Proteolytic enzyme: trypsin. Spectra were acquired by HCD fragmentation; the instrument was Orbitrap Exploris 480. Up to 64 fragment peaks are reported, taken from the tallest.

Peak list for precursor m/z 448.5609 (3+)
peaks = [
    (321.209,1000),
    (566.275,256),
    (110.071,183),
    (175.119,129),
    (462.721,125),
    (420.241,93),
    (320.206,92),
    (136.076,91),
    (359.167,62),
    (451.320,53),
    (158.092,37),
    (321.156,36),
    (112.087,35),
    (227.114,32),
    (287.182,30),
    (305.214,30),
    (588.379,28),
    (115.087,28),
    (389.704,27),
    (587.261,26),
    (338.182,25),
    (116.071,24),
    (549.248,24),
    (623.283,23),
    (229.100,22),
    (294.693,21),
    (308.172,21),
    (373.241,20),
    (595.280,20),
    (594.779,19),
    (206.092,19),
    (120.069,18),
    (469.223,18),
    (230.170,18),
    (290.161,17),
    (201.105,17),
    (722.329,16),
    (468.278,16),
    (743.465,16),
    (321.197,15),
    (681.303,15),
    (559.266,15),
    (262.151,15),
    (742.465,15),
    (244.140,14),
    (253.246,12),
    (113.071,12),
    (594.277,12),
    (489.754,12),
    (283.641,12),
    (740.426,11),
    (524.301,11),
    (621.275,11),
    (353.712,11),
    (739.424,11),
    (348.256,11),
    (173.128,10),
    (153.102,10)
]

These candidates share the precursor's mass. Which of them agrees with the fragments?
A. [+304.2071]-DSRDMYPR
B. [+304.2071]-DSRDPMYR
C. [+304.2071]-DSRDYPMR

Result: B, [+304.2071]-DSRDPMYR.

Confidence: 0.99
Assigned peaks:
112.087,R-NH3 immonium
136.076,Y immonium
158.092,y1-NH3
175.119,y1
283.641,y4^2
305.214,tag ion
321.156,y2-NH3
338.182,y2
359.167,int. SRD
389.704,b4^2
420.241,b1
462.721,y7^2
469.223,y3
549.248,y4-NH3
566.275,y4
681.303,y5